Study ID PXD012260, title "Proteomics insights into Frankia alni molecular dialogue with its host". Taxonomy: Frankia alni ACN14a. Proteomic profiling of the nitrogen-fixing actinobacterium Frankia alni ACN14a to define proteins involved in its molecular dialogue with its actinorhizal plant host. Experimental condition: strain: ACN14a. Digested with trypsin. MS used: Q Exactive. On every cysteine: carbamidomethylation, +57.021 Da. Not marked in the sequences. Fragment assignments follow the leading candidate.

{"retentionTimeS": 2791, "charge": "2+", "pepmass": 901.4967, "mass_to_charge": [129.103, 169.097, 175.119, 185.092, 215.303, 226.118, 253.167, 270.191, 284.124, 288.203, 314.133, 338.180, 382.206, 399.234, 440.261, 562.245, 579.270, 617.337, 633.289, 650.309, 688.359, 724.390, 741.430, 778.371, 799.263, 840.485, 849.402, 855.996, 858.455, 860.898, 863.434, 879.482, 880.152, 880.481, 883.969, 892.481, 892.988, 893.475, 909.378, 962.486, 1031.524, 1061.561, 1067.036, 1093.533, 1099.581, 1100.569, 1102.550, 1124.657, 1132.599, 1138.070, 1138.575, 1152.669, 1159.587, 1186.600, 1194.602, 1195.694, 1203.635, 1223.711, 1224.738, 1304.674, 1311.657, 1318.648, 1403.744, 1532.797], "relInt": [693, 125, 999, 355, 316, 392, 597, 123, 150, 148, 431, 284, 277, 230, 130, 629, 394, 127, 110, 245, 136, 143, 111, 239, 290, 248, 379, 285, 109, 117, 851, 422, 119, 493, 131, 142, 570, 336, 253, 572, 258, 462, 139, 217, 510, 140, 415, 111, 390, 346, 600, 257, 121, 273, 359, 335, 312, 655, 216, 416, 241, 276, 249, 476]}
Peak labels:
mz,ion
169.097,internal AP
175.119,y1
253.167,b2-NH3
270.191,b2
382.206,b3-NH3
399.234,b3
562.245,y4-NH3
579.270,y4
633.289,y5-NH3
650.309,y5
724.390,b7-NH3
741.430,b7
778.371,y6
840.485,b8
849.402,y7
892.481,precursor-H2O^2
892.988,precursor-NH3^2
962.486,y8
1061.561,y9
1132.599,y10
1152.669,b11
1186.600,y11-NH3
1203.635,y11
1223.711,b12
1304.674,y12
1403.744,y13
1532.797,y14
Peptide: LREVTAAVLAQAPCFR
Confidence in the match: 90%
Mods: only the fixed ones
Theoretical neutral mass: 1800.9669 Da
Precursor mass error: +6.6 ppm
Intensity explained: 47%
Backbone bonds with an ion: 12 of 15
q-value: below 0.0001
Protein match: Glutathionylspermidine synthase pre-ATP-grasp-like domain-containing protein (FRAAL4660, Q0RGT4)
Location: 13-28
Species: Frankia alni
Measured neutral mass: 1800.979 Da